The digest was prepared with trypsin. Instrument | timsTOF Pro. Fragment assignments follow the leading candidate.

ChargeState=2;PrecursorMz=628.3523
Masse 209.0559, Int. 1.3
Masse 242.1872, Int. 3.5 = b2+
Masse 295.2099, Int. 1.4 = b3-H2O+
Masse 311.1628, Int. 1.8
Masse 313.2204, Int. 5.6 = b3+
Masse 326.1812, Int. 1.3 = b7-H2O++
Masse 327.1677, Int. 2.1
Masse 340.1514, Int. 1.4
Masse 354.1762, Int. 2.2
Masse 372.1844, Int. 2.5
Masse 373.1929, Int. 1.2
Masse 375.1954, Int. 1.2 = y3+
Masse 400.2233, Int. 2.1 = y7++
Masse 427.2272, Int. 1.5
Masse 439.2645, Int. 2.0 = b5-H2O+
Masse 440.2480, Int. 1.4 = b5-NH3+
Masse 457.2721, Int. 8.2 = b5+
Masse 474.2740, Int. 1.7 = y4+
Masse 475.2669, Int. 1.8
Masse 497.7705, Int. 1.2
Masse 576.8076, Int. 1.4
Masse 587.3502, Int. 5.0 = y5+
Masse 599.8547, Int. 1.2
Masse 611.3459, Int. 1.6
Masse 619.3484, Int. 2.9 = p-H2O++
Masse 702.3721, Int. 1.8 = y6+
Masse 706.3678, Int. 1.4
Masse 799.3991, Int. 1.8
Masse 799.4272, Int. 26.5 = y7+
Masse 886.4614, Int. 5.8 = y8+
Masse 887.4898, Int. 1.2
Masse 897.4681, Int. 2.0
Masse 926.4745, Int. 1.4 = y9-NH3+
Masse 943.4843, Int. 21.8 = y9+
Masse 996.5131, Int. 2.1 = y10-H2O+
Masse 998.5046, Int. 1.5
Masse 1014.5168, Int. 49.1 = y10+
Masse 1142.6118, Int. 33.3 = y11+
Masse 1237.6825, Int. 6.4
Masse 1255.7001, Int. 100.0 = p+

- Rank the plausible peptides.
  #1 LKAGSPDIVEAR - confident, 99%

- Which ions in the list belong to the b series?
  b2, b3 and b5.

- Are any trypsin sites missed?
  1, located after K2.